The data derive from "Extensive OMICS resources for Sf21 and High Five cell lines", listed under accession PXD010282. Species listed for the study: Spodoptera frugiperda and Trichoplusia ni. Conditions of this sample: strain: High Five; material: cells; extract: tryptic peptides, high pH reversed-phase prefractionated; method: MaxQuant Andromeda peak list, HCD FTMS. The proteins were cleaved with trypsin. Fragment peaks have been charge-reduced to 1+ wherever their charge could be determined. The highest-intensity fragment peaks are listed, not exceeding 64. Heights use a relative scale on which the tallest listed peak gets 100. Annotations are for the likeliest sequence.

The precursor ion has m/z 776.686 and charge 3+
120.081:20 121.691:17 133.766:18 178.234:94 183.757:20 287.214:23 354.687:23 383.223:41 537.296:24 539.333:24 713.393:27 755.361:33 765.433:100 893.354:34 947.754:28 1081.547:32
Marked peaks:
539.333  y4
765.433  y6 +PE
383.223  y6^2
120.081  imm. F
ID: M(+15.99)RPQQNGGDDGFDEPEVHRK [possible]
Measured neutral mass: 2327.036 Da